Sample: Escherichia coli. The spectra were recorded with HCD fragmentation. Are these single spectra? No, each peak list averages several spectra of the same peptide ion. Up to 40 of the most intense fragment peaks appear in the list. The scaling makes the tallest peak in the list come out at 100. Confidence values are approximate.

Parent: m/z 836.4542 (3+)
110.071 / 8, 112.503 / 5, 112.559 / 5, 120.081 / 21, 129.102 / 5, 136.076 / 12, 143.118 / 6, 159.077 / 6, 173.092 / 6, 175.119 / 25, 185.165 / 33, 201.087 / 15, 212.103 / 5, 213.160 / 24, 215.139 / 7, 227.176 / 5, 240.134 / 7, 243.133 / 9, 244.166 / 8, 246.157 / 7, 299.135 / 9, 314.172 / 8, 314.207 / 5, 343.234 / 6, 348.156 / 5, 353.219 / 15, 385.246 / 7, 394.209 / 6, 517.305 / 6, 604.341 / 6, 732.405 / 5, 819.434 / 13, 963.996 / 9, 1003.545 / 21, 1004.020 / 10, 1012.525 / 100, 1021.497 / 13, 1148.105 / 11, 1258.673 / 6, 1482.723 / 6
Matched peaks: y1 +R at 175.119; y4 +TQI at 517.305; y5 +S at 604.341; y6 +Q at 732.405; y7 +S at 819.434; y9 +AL at 1003.545; y18++ at 963.996; y19++ +P at 1012.525; y22++ +TGI at 1148.105; b2 +IV at 213.160; b3 +T at 314.207; y13-NH3 at 1482.723; y19-NH3++ at 1004.020; b4-H2O at 353.219; a2 at 185.165; int. TG at 159.077; int. PGG at 212.103; int. IL at 227.176; int. PGGS at 299.135; immonium Y at 136.076
Putative peptide: IVTGIPGGSILPVYDALSQSTQIR plus a sodium ion in place of a proton (+21.982 Da), site not determined [strong, 90%]
Protein: Acetolactate synthase isozyme 1 large subunit (ilvB, P08142)
Taxon: Escherichia coli